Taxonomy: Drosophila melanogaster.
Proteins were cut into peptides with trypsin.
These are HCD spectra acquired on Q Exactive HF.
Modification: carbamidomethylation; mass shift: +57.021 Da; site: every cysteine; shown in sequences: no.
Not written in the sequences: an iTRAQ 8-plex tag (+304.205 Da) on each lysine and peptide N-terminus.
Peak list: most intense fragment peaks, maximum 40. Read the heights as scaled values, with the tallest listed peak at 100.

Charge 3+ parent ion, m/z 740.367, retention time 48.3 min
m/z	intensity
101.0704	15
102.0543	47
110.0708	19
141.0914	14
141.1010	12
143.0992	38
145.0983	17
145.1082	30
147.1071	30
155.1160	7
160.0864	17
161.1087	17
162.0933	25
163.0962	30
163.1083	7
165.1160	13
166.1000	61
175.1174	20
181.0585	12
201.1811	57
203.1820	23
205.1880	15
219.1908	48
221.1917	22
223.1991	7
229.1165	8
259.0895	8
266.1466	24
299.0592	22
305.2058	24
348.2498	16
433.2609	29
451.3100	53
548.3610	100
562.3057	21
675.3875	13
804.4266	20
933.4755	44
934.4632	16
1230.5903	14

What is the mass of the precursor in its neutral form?
2218.079 Da, the result of (m/z minus 1.00728) times 3.

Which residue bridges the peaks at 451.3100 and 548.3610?
Subtraction gives 97.0510, which matches the residue mass of proline (P) (97.0528).

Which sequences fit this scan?
QELEEVES[Phospho]IDDPK [secure, 99%]

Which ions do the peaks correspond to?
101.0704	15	imm Q
102.0543	47	imm E
110.0708	19	?
141.0914	14	?
141.1010	12	?
143.0992	38	?
145.0983	17	?
145.1082	30	?
147.1071	30	?
155.1160	7	?
160.0864	17	?
161.1087	17	?
162.0933	25	?
163.0962	30	?
163.1083	7	?
165.1160	13	?
166.1000	61	?
175.1174	20	?
181.0585	12	?
201.1811	57	?
203.1820	23	?
205.1880	15	?
219.1908	48	?
221.1917	22	?
223.1991	7	?
229.1165	8	?
259.0895	8	?
266.1466	24	?
299.0592	22	?
305.2058	24	tag ion
348.2498	16	?
433.2609	29	b1
451.3100	53	y1
548.3610	100	y2
562.3057	21	b2
675.3875	13	b3
804.4266	20	b4
933.4755	44	b5
934.4632	16	?
1230.5903	14	b8-H3PO4

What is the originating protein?
AT13609p (Dmel\CG17005, Q9VLD1), residues 403 to 415.

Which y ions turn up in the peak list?
y1 and y2.